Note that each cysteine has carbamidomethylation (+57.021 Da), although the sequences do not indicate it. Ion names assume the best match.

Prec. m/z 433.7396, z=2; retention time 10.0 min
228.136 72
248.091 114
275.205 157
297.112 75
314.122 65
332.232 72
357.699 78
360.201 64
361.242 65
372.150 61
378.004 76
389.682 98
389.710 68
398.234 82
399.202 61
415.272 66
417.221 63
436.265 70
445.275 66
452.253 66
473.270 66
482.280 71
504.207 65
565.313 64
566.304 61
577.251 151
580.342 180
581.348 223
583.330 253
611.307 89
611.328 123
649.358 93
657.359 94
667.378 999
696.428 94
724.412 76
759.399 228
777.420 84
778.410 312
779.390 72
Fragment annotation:
m/z 667.378: y6+
m/z 778.410: y7-NH3+
m/z 580.342: y5+
m/z 275.205: y2+
m/z 649.358: y6-H2O+
m/z 777.420: y7-H2O+
m/z 332.232: y3+
m/z 389.710: y7-NH3++
m/z 415.272: y4-H2O+
Best hit: AQSFTGKK (secure)
Bonds covered: 4 of 7; From protein: DNA-directed RNA polymerase subunit beta (rpoB, B8GZW7); Species: Caulobacter vibrioides; Precursor neutral mass: 865.465 Da; Residues the ladder does not order: A1-Q2, F4-T5

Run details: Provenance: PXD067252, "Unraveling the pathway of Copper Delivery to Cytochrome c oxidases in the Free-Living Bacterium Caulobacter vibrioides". Organism: Caulobacter vibrioides NA1000. Conditions of this sample: strain: NA1000; material: whole cells. The protein sample was treated with trypsin for digestion. Source instrument: timsTOF Pro.